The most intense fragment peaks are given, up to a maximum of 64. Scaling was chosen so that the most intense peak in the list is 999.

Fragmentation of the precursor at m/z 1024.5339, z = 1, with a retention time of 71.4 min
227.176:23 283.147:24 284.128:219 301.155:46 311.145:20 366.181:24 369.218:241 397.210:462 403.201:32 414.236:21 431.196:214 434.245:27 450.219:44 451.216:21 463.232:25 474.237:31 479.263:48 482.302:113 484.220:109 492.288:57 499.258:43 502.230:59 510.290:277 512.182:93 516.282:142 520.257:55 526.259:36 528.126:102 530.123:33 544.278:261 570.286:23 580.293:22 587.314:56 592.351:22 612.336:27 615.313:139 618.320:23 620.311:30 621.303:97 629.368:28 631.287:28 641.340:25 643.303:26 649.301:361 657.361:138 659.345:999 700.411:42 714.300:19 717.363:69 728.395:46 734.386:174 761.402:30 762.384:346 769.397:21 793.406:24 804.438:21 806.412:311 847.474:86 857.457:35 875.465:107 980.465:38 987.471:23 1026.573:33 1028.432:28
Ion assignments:
659.345  y6
806.412  y7 +F
366.181  b3 +FAF
463.232  b4 +P
520.257  b5 +G
649.301  b6 +E
762.384  b7 +I
875.465  b8 +L
544.278  y5-H2O
641.340  y6-H2O
631.287  b6-H2O
857.457  b8-H2O
621.303  a6
734.386  a7
847.474  a8
227.176  int. IL
284.128  int. PGE
397.210  int. PGEI
431.196  int. FPGE
510.290  int. PGEIL
Suggested sequence: FAFPGEILM (0.99)
Elemental formula: C50H73N9O12S
Monoisotopic mass: 1023.5099 Da
Error: +16.3 ppm
Explained intensity: 65%
Backbone bonds with an ion: 7 of 8
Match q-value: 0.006
Protein's organism: Homo sapiens
Neutral mass: 1023.527 Da
Order taken from the database: F1-A2

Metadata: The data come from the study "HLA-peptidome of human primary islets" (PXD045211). The sample originates from Homo sapiens. Experimental condition: material: pancreatic islets; clinical group: non-diabetic donor; treatment: none (untreated); extract: HLA class I-bound peptides (W6/32 immunoprecipitation). Prep note: protease digestion skipped. The instrument used was timsTOF SCP.